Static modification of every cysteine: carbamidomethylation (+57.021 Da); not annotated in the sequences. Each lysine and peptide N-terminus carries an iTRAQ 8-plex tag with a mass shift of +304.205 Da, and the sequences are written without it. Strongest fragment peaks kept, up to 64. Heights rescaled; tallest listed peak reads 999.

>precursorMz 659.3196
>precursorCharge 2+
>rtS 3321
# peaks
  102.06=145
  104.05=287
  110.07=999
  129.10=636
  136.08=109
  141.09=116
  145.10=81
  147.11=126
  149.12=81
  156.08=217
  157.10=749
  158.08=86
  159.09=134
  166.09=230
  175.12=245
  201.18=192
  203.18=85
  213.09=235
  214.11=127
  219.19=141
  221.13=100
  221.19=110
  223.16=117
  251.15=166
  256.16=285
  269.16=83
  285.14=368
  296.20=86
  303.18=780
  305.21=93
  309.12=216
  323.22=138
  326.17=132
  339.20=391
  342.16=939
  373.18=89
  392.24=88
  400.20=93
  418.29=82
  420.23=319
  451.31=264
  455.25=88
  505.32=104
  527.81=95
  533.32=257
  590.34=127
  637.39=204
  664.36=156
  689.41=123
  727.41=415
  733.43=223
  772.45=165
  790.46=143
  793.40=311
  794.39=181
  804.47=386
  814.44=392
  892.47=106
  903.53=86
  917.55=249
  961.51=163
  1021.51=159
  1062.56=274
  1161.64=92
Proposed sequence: DIMEVEMF - highly likely
PTMs: only the fixed ones; Formula: C51[13C]7H92N11[15N]O18S2; Theoretical neutral mass: 1316.6299 Da; Matched intensity: 15%; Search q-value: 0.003; Taxon: Penaeus vannamei; Measured neutral mass: 1316.625 Da
Peak annotations: 166.09 y_1, 420.23 b_1, 533.32 b_2, 664.36 b_3, 793.40 b_4, 892.47 b_5, 1021.51 b_6, 392.24 a_1, 505.32 a_2, 102.06 Imm-E, 104.05 Imm-M

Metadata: Taxonomy: Penaeus vannamei. Sample conditions: material: hepatopancreas; treatment: white spot syndrome virus infection; time: 12 h post infection. The peptides come from proteins digested with trypsin. Instrument of acquisition: Q Exactive HF.